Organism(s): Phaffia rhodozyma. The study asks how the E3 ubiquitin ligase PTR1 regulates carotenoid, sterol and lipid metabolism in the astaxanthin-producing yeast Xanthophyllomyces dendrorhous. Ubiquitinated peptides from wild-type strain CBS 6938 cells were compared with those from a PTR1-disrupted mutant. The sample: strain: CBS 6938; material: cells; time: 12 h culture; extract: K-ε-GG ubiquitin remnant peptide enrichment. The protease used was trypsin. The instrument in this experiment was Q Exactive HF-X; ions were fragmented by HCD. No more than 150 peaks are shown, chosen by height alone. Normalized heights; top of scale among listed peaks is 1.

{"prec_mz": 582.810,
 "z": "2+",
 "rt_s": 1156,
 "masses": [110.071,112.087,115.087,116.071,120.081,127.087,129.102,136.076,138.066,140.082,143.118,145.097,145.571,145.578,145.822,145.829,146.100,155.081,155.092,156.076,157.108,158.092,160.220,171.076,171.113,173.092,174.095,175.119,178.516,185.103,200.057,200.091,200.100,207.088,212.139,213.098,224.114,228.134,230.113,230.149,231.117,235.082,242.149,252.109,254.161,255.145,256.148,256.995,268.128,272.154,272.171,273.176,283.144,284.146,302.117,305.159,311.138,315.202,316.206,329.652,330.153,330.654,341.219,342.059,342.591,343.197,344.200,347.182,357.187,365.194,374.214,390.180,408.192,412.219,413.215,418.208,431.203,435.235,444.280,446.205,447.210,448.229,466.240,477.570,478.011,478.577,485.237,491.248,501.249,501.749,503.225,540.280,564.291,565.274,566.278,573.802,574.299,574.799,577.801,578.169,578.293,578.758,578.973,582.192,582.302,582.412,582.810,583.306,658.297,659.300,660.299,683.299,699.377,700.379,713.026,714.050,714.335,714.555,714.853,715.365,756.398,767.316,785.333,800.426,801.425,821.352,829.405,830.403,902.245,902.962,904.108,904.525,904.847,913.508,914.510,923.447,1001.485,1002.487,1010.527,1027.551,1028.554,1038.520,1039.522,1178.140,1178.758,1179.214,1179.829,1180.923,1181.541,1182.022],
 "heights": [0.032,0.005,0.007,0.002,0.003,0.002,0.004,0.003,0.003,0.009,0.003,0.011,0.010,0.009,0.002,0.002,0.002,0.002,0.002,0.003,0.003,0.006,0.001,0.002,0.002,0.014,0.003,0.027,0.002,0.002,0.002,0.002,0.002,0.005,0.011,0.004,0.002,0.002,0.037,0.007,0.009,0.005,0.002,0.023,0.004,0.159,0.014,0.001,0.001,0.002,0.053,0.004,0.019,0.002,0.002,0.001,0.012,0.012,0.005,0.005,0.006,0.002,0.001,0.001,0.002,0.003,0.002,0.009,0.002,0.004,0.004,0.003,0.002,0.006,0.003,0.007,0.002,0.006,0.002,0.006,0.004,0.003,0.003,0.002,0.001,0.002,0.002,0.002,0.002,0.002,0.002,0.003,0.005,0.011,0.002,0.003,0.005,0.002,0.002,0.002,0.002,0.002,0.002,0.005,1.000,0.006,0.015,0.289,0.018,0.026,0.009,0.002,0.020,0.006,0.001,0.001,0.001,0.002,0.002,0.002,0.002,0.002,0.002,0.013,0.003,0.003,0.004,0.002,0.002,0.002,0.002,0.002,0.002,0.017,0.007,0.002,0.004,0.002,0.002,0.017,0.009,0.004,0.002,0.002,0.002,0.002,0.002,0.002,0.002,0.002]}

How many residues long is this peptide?
Residues: 10.

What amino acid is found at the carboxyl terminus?
Arginine (R).

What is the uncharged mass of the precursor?
1163.605 Da = 2 × (m/z − 1.00728).

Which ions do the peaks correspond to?
imm. H at 110.071, imm. R-NH3 at 112.087, y(1)-H2O at 157.108, y(1)-NH3 at 158.092, y(1) at 175.119, a(2) at 224.114, b(2)-NH3 at 235.082, b(2) at 252.109, b(3)-H2O at 347.182, y(3)-NH3 at 357.187, b(3) at 365.194, y(3) at 374.214, b(4)-H2O at 448.229, b(4) at 466.240, p-H2O²⁺ at 573.802, p-NH3²⁺ at 574.299, p-NH3²⁺ M+1 at 574.799, p²⁺ at 582.810, y(6) at 699.377, y(6) M+1 at 700.379, y(7) at 800.426, y(7) M+1 at 801.425, y(8) at 913.508, y(8) M+1 at 914.510, y(9)-NH3 at 1010.527, y(9) at 1027.551, y(9) M+1 at 1028.554

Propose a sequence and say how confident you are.
HNLTPVEAQR (prob. 99%)